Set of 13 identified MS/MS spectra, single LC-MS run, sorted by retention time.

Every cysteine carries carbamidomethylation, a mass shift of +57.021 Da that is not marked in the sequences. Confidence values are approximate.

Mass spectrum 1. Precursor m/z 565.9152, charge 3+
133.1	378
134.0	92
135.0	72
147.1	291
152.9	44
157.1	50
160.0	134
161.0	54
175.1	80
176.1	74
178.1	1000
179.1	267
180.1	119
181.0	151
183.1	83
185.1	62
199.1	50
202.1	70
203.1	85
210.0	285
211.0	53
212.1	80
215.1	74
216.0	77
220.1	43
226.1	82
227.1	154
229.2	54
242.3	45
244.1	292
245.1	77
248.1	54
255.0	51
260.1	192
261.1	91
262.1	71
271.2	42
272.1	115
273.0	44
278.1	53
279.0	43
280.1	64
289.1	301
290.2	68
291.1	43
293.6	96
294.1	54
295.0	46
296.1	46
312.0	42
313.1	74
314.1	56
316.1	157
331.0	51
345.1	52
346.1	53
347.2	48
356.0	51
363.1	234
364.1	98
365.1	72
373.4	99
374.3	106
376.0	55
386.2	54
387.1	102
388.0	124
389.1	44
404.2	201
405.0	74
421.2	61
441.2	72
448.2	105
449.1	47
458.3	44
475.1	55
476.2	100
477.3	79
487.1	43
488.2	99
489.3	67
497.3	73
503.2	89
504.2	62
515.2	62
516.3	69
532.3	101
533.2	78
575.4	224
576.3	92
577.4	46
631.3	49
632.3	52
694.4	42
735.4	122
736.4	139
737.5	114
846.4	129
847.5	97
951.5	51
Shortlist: {"DQCQVDSQCSDLLK": 0.99}
PTMs: only the fixed ones
Precursor mass error: -0.1 ppm
Intensity explained: 22%
Peak annotations: 147.1 -> y1, 260.1 -> y2, 373.4 -> y3, 575.4 -> y5, 735.4 -> y6, 476.2 -> y8^2+, 244.1 -> b2, 404.2 -> b3, 532.3 -> b4, 631.3 -> b5, 242.3 -> y2-H2O, 846.4 -> y7-NH3, 226.1 -> b2-H2O, 227.1 -> b2-NH3, 386.2 -> b3-H2O, 515.2 -> b4-NH3, 576.3 -> y5 M+1

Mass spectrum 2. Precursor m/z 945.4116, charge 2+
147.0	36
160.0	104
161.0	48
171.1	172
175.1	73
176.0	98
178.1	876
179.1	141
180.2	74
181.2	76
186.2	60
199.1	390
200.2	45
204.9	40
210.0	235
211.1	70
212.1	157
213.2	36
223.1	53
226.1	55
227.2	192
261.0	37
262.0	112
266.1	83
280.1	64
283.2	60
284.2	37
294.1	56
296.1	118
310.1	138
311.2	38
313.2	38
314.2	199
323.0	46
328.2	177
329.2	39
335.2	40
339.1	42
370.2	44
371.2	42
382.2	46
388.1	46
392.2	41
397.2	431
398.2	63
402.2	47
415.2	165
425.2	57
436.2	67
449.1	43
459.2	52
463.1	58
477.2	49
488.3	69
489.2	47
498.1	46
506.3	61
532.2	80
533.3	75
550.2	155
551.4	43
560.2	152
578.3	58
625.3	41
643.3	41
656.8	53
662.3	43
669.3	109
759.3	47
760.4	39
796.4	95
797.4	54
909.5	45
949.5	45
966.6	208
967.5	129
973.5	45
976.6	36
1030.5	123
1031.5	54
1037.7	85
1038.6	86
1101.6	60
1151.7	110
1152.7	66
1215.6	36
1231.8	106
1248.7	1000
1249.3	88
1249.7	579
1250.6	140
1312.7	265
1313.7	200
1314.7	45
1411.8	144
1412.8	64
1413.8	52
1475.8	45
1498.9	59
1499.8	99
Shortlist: {"TPESYPNAGLTM(+15.99)NYCR": 0.99}
PTMs: oxidation on M12
Precursor mass error: +0.1 ppm
Intensity explained: 27%
Peak annotations: 175.1 -> y1, 335.2 -> y2, 498.1 -> y3, 759.3 -> y5, 973.5 -> y7, 1101.6 -> y9, 1215.6 -> y10, 1312.7 -> y11, 656.8 -> y11^2+, 1475.8 -> y12, 199.1 -> b2, 328.2 -> b3, 415.2 -> b4, 578.3 -> b5, 181.2 -> b2-H2O, 310.1 -> b3-H2O, 397.2 -> b4-H2O, 560.2 -> b5-H2O, 171.1 -> a2, 550.2 -> a5, 1030.5 -> y8 or b10, 1313.7 -> y11 M+1

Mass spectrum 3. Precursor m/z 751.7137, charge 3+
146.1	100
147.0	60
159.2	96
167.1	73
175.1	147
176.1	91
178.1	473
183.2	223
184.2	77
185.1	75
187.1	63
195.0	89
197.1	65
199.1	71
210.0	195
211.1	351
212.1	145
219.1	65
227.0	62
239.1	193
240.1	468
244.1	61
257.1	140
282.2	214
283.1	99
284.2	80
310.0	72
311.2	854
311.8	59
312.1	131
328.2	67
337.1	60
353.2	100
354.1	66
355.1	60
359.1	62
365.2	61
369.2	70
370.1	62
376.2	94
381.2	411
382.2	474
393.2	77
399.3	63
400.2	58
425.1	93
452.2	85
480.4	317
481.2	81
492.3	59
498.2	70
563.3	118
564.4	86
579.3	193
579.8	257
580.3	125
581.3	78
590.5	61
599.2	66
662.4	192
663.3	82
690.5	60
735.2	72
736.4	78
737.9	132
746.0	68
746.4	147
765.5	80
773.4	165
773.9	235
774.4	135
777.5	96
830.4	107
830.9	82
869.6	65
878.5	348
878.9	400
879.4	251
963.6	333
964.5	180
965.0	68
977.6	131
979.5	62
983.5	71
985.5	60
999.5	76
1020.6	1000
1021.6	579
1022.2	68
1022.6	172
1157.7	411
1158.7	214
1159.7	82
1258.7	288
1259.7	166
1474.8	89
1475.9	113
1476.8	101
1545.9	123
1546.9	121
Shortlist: {"QQAAVPLASETHGGEDVAVFAR": 0.99}
PTMs: none
Precursor mass error: +0.3 ppm
Intensity explained: 48%
Peak annotations: 175.1 -> y1, 393.2 -> y3, 197.1 -> y3^2+, 492.3 -> y4, 563.3 -> y5, 282.2 -> y5^2+, 662.4 -> y6, 777.5 -> y7, 1020.6 -> y10, 1157.7 -> y11, 579.8 -> y11^2+, 1258.7 -> y12, 1474.8 -> y14, 737.9 -> y14^2+, 1545.9 -> y15, 773.4 -> y15^2+, 830.4 -> y16^2+, 878.5 -> y17^2+, 257.1 -> b2, 328.2 -> b3, 399.3 -> b4, 376.2 -> y3-NH3, 869.6 -> y17-H2O^2+, 239.1 -> b2-H2O, 311.2 -> b3-NH3, 480.4 -> b5-H2O, 690.5 -> b7-H2O, 977.6 -> b10-H2O, 963.6 -> y9 or y19^2+, 481.2 -> b5-H2O M+1, 663.3 -> y6 M+1, 1021.6 -> y10 M+1, 1158.7 -> y11 M+1, 1259.7 -> y12 M+1, 1546.9 -> y15 M+1

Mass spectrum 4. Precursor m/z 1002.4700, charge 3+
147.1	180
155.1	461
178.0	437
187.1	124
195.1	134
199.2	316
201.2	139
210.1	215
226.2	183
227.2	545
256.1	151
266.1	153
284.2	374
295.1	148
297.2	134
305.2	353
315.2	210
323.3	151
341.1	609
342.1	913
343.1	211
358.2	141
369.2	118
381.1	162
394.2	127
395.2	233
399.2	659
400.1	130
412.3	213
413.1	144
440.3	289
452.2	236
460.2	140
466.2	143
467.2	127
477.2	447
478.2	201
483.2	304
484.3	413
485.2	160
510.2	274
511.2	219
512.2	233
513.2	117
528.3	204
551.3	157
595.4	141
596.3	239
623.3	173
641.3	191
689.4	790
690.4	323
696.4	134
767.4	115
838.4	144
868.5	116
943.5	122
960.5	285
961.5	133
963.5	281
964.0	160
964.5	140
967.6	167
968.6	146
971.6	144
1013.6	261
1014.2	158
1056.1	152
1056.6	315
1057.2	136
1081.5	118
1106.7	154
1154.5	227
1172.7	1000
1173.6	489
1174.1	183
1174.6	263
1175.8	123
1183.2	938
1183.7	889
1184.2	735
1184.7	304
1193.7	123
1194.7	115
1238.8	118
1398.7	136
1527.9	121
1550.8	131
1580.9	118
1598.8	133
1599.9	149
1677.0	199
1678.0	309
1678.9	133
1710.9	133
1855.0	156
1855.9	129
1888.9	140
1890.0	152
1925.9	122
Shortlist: {"GPEDLEPGADVAGAQAELLPDRDPDGDGTK": 0.99}
PTMs: none
Precursor mass error: -0.5 ppm
Intensity explained: 42%
Peak annotations: 147.1 -> y1, 305.2 -> y3, 477.2 -> y5, 689.4 -> y7, 960.5 -> y9, 1172.7 -> y11, 1398.7 -> y13, 1527.9 -> y14, 1598.8 -> y15, 1855.0 -> y18, 1925.9 -> y19, 1183.2 -> y24^2+, 155.1 -> b2, 284.2 -> b3, 399.2 -> b4, 512.2 -> b5, 641.3 -> b6, 460.2 -> y5-NH3, 943.5 -> y9-NH3, 1154.5 -> y11-H2O, 1174.1 -> y24-H2O^2+, 1238.8 -> y25-H2O^2+, 266.1 -> b3-H2O, 381.1 -> b4-H2O, 623.3 -> b6-H2O, 256.1 -> a3, 484.3 -> a5, 767.4 -> a8, 838.4 -> a9, 963.5 -> y19^2+ or b10-H2O, 400.1 -> b4 M+1, 690.4 -> y7 M+1, 961.5 -> y9 M+1, 1173.6 -> y11 M+1, 1599.9 -> y15 M+1, 1855.9 -> y18 M+1

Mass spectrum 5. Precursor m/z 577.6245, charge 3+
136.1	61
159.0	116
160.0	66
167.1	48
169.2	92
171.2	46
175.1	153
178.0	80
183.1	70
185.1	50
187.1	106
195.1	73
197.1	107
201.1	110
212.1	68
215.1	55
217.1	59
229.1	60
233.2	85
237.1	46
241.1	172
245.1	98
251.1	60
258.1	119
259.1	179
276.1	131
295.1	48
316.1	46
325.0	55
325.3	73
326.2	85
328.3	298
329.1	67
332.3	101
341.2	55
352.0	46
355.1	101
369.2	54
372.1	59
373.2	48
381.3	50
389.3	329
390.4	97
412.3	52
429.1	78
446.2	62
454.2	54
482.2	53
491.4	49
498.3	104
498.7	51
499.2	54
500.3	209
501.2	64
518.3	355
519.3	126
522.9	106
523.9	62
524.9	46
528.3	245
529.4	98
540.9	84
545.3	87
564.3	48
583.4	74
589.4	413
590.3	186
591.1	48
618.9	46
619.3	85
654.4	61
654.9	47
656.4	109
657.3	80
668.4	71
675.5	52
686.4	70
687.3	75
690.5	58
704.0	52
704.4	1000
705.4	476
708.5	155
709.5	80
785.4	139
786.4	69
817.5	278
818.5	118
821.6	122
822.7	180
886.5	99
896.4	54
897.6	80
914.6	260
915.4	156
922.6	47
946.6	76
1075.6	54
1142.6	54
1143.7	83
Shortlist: {"FPSPVQEEIDAELTR": 0.99}
PTMs: none
Precursor mass error: -0.4 ppm
Intensity explained: 51%
Peak annotations: 175.1 -> y1, 276.1 -> y2, 389.3 -> y3, 518.3 -> y4, 589.4 -> y5, 704.4 -> y6, 817.5 -> y7, 946.6 -> y8, 1075.6 -> y9, 245.1 -> b2, 332.3 -> b3, 429.1 -> b4, 528.3 -> b5, 656.4 -> b6, 785.4 -> b7, 914.6 -> b8, 1142.6 -> b10, 686.4 -> y6-H2O, 687.3 -> y6-NH3, 896.4 -> b8-H2O, 217.1 -> a2, 500.3 -> y4-H2O or a5, 390.4 -> y3 M+1, 519.3 -> y4 M+1, 529.4 -> b5 M+1, 590.3 -> y5 M+1, 705.4 -> y6 M+1, 786.4 -> b7 M+1, 818.5 -> y7 M+1, 915.4 -> b8 M+1

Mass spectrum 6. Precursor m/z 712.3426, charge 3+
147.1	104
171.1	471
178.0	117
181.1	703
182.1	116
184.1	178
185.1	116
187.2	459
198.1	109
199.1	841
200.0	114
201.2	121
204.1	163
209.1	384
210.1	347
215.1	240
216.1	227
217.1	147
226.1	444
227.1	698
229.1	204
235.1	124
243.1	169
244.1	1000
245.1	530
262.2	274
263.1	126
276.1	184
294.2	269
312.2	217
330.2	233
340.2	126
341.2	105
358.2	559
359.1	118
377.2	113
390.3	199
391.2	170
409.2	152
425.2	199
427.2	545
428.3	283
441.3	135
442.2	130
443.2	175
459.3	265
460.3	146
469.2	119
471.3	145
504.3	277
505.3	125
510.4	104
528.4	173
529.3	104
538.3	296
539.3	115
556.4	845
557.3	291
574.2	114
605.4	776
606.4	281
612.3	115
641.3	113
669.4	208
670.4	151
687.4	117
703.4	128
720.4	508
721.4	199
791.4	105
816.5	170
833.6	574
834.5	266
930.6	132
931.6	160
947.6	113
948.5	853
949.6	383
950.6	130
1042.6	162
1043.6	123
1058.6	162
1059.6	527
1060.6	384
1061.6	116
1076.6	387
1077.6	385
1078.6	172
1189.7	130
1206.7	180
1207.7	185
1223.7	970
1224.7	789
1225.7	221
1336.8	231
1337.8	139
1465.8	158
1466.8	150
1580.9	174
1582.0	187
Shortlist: {"DQPTIDEIFQDLDTNKDK": 0.99}
PTMs: none
Precursor mass error: -0.3 ppm
Intensity explained: 48%
Peak annotations: 147.1 -> y1, 262.2 -> y2, 390.3 -> y3, 504.3 -> y4, 605.4 -> y5, 720.4 -> y6, 833.6 -> y7, 948.5 -> y8, 1076.6 -> y9, 1223.7 -> y10, 612.3 -> y10^2+, 1336.8 -> y11, 1465.8 -> y12, 1580.9 -> y13, 244.1 -> b2, 171.1 -> b3^2+, 1059.6 -> b9, 703.4 -> y6-NH3, 930.6 -> y8-H2O, 1058.6 -> y9-H2O, 1206.7 -> y10-NH3, 226.1 -> b2-H2O, 227.1 -> b2-NH3, 425.2 -> b4-NH3, 538.3 -> b5-NH3, 816.5 -> b14^2+ or y7-NH3, 505.3 -> y4 M+1, 539.3 -> b5-NH3 M+1, 606.4 -> y5 M+1, 721.4 -> y6 M+1, 834.5 -> y7 M+1, 949.6 -> y8 M+1, 1060.6 -> b9 M+1, 1224.7 -> y10 M+1, 1337.8 -> y11 M+1, 1466.8 -> y12 M+1, 1582.0 -> y13 M+1

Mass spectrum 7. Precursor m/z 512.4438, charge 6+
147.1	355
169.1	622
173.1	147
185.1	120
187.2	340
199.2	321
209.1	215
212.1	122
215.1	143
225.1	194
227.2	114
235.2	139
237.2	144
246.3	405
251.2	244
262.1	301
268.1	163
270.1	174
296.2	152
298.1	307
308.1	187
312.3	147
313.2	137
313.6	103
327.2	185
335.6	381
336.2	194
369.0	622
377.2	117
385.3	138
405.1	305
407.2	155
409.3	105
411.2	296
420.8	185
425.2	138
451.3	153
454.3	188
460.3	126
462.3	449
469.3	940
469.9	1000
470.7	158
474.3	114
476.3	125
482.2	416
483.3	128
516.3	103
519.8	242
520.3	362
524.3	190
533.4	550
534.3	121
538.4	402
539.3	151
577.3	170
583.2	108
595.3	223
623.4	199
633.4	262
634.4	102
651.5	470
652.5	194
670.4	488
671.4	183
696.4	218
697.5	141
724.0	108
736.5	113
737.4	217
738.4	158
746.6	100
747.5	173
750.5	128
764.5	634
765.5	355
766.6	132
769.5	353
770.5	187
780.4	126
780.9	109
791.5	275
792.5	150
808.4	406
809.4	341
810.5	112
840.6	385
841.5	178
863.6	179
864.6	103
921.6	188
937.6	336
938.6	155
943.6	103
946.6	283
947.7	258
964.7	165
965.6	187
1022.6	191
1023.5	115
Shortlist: {"LLSHSLLVTLACHLPNDFTPAVHASLDK": 0.99}
PTMs: only the fixed ones
Precursor mass error: +2.4 ppm
Intensity explained: 37%
Peak annotations: 147.1 -> y1, 262.1 -> y2, 462.3 -> y4, 533.4 -> y5, 670.4 -> y6, 769.5 -> y7, 840.6 -> y8, 937.6 -> y9, 469.3 -> y9^2+, 227.2 -> b2, 451.3 -> b4, 538.4 -> b5, 651.5 -> b6, 764.5 -> b7, 863.6 -> b8, 964.7 -> b9, 516.3 -> y5-NH3, 633.4 -> b6-H2O, 946.6 -> b9-H2O, 199.2 -> a2, 736.5 -> a7 or y20^3+, 534.3 -> y5 M+1, 539.3 -> b5 M+1, 634.4 -> b6-H2O M+1, 671.4 -> y6 M+1, 765.5 -> b7 M+1, 770.5 -> y7 M+1, 841.5 -> y8 M+1, 864.6 -> b8 M+1, 938.6 -> y9 M+1

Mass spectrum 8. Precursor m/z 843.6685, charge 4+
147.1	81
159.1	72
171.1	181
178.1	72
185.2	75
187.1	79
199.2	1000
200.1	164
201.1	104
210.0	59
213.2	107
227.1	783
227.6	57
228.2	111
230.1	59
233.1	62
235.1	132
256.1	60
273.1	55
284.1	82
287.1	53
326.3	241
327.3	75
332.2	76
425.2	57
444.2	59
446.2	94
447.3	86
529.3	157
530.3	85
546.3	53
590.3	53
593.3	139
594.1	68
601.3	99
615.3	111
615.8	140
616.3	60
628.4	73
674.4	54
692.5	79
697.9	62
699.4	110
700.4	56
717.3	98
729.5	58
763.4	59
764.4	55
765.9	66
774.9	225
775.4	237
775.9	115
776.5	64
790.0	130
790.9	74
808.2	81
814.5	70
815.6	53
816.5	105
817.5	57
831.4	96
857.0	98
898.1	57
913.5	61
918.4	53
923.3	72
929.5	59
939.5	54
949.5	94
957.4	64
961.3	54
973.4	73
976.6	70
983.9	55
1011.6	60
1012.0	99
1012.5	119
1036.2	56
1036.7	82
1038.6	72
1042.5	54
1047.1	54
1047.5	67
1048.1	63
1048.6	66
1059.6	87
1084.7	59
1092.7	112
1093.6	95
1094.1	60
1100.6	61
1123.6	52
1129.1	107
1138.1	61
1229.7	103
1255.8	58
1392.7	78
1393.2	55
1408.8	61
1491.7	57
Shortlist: {"LLVVYPWTQRFFEHFGDLSSADAVM(+15.99)NNAK": 0.99}
PTMs: oxidation on M25
Precursor mass error: +0.1 ppm
Intensity explained: 34%
Peak annotations: 147.1 -> y1, 332.2 -> y3, 446.2 -> y4, 593.3 -> y5, 692.5 -> y6, 763.4 -> y7, 949.5 -> y9, 1036.7 -> y10, 1123.6 -> y11, 1408.8 -> y14, 1392.7 -> y24^2+, 227.1 -> b2, 326.3 -> b3, 425.2 -> b4, 213.2 -> b4^2+, 1100.6 -> b9, 1059.6 -> b17-H2O^2+, 199.2 -> a2, 159.1 -> Imm-W, 594.1 -> y5 M+1

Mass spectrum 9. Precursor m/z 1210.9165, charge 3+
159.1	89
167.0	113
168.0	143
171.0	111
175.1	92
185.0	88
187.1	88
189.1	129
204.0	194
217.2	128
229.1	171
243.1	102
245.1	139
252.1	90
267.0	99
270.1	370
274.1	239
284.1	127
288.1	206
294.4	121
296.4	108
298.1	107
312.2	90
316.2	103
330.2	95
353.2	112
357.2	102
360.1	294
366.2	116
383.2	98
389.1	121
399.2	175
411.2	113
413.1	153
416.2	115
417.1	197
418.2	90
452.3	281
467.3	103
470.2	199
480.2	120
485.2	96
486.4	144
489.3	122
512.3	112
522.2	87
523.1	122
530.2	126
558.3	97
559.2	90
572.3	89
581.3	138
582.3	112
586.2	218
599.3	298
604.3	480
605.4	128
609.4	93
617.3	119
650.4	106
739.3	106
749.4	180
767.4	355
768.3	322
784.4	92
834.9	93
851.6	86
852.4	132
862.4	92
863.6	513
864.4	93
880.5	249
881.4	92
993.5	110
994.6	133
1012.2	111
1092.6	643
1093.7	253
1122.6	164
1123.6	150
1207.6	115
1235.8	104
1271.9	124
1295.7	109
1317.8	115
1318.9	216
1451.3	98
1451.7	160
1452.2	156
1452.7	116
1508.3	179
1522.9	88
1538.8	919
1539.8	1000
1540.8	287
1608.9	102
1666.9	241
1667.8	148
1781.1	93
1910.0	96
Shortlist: {"TSVELSLPFDEDYIIEIKPFSDGGDGSSSEQIR": 0.98}
PTMs: none
Precursor mass error: +0.4 ppm
Intensity explained: 38%
Peak annotations: 175.1 -> y1, 416.2 -> y3, 863.6 -> y8, 1092.6 -> y11, 1207.6 -> y12, 604.3 -> y12^2+, 1538.8 -> y15, 1666.9 -> y16, 1271.9 -> y23^2+, 1451.3 -> y26^2+, 189.1 -> b2, 417.1 -> b4, 530.2 -> b5, 617.3 -> b6, 512.3 -> b5-H2O, 599.3 -> b6-H2O, 270.1 -> b3-H2O or y2-H2O, 288.1 -> b3 or y2, 864.4 -> y8 M+1, 1093.7 -> y11 M+1, 1539.8 -> y15 M+1, 1667.8 -> y16 M+1

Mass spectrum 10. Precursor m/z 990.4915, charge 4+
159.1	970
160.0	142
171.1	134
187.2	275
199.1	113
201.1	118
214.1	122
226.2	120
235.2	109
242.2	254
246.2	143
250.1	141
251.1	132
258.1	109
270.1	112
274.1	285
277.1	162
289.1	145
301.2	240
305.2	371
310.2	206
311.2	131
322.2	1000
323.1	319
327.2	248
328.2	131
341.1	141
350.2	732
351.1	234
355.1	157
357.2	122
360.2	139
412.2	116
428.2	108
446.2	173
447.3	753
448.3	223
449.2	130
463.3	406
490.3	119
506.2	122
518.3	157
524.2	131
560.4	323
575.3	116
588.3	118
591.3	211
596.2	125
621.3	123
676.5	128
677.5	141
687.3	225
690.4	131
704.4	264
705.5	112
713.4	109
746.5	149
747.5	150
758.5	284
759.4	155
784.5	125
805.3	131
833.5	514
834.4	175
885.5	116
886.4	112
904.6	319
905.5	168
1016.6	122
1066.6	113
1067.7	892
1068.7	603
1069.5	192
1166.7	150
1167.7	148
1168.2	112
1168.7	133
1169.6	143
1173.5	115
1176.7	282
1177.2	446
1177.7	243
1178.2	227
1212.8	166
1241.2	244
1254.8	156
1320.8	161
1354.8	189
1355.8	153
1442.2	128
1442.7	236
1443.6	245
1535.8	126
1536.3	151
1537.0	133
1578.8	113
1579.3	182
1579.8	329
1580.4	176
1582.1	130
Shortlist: {"WYLAGIVSWGDACGAPNRPGVYTLTSVYASWIHYK": 0.99}
PTMs: only the fixed ones
Precursor mass error: +1.7 ppm
Intensity explained: 44%
Peak annotations: 310.2 -> y2, 447.3 -> y3, 560.4 -> y4, 746.5 -> y5, 833.5 -> y6, 904.6 -> y7, 1067.7 -> y8, 1166.7 -> y9, 1354.8 -> y11, 1176.7 -> y20^2+, 1320.8 -> y23^2+, 1442.2 -> y26^2+, 1578.8 -> y28^2+, 350.2 -> b2, 463.3 -> b3, 591.3 -> b5, 704.4 -> b6, 322.2 -> a2, 159.1 -> Imm-W, 351.1 -> b2 M+1, 448.3 -> y3 M+1, 705.5 -> b6 M+1, 834.4 -> y6 M+1, 905.5 -> y7 M+1, 1068.7 -> y8 M+1, 1355.8 -> y11 M+1

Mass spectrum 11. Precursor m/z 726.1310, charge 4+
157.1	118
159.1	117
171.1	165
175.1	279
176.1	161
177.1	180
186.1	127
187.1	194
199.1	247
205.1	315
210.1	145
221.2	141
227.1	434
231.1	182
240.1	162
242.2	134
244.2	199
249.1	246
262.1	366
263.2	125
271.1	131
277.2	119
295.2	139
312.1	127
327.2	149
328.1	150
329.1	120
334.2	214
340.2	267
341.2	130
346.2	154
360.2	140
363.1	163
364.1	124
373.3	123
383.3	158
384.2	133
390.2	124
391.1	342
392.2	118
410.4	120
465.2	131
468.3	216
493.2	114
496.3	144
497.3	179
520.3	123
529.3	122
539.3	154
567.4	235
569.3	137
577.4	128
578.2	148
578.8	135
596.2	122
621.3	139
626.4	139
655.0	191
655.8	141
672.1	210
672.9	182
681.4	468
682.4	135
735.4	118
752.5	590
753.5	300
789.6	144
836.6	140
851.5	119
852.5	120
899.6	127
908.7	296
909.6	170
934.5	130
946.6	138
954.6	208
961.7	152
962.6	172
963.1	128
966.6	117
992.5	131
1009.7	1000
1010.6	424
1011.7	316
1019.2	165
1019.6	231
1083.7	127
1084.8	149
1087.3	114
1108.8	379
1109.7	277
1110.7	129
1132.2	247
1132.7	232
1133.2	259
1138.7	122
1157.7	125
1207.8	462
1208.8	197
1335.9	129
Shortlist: {"FGGEFTPELQANFQKVVTGVANALAHR": 0.99}
PTMs: none
Precursor mass error: +0.5 ppm
Intensity explained: 46%
Peak annotations: 175.1 -> y1, 312.1 -> y2, 383.3 -> y3, 496.3 -> y4, 567.4 -> y5, 681.4 -> y6, 752.5 -> y7, 851.5 -> y8, 908.7 -> y9, 1009.7 -> y10, 1108.8 -> y11, 1207.8 -> y12, 1335.9 -> y13, 962.6 -> y18^2+, 1019.2 -> y19^2+, 1083.7 -> y20^2+, 1132.2 -> y21^2+, 205.1 -> b2, 262.1 -> b3, 391.1 -> b4, 295.2 -> y2-NH3, 187.1 -> b2-H2O, 244.2 -> b3-H2O, 373.3 -> b4-H2O, 520.3 -> b5-H2O, 621.3 -> b6-H2O, 177.1 -> a2, 392.2 -> b4 M+1, 682.4 -> y6 M+1, 753.5 -> y7 M+1, 909.6 -> y9 M+1, 1010.6 -> y10 M+1, 1109.7 -> y11 M+1, 1208.8 -> y12 M+1

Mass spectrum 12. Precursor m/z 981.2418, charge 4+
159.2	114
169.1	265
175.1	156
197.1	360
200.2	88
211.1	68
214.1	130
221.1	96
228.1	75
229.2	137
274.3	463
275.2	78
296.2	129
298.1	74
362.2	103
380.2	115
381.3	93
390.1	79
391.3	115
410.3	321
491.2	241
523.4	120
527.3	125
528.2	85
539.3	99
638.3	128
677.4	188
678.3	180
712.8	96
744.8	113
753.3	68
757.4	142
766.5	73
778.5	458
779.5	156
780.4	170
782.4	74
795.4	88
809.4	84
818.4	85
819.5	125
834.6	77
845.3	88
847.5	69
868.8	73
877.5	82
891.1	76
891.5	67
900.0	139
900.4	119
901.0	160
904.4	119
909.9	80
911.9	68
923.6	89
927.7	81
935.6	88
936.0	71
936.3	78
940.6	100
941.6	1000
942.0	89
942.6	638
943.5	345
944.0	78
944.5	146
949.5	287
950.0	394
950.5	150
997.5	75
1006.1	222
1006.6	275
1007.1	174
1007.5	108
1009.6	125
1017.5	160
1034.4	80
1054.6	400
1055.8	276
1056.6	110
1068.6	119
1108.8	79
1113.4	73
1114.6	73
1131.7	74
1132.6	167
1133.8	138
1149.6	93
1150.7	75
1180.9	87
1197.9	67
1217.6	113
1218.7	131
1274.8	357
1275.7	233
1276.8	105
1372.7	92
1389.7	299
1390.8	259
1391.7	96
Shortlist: {"EIHM(+15.99)TEFLDKLDFYVLPVVNIDGYIYTWTTNR": 0.99}
PTMs: oxidation on M4
Precursor mass error: +1.2 ppm
Intensity explained: 38%
Peak annotations: 175.1 -> y1, 491.2 -> y4, 677.4 -> y5, 778.5 -> y6, 941.6 -> y7, 1054.6 -> y8, 1217.6 -> y9, 1274.8 -> y10, 1389.7 -> y11, 380.2 -> b3, 527.3 -> b4, 757.4 -> b6, 904.4 -> b7, 1017.5 -> b8, 1132.6 -> b9, 818.4 -> b13^2+, 900.0 -> b14^2+, 949.5 -> b15^2+, 1006.1 -> b16^2+, 159.2 -> Imm-W, 779.5 -> y6 M+1, 1055.8 -> y8 M+1, 1133.8 -> b9 M+1, 1275.7 -> y10 M+1, 1390.8 -> y11 M+1

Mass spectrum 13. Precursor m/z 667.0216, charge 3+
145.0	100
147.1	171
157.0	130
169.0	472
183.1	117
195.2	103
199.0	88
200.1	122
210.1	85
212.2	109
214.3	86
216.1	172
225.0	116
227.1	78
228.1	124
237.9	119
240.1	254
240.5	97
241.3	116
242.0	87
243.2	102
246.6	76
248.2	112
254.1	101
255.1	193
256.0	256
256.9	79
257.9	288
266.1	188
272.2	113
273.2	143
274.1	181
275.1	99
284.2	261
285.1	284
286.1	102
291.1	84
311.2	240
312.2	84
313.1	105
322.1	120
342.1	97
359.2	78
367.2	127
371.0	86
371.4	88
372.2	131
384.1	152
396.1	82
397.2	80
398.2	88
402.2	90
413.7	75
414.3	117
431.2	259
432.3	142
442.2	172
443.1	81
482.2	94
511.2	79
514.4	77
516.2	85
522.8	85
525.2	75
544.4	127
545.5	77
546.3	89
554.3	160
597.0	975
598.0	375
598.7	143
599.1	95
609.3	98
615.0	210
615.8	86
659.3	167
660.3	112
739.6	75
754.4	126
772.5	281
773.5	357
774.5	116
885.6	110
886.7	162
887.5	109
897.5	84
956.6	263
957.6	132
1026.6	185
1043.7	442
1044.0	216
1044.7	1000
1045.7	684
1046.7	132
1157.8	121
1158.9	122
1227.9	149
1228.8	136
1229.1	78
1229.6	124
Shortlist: {"(+42.01)-SGSQLEQAISALIDLFHK": 0.99}
PTMs: acetylation on the N-terminus
Precursor mass error: +0.4 ppm
Intensity explained: 19%
Peak annotations: 147.1 -> y1, 284.2 -> y2, 431.2 -> y3, 544.4 -> y4, 659.3 -> y5, 885.6 -> y7, 274.1 -> b3, 402.2 -> b4, 414.3 -> y3-NH3, 169.0 -> b2-H2O, 754.4 -> b7-H2O or y6-H2O, 772.5 -> y6 or b7, 956.6 -> y8 or b9, 1043.7 -> y9 or b10

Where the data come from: Digestion: trypsin. Fragment ions were generated by HCD. Low-resolution MS/MS; allow 0.5 m/z on fragment masses.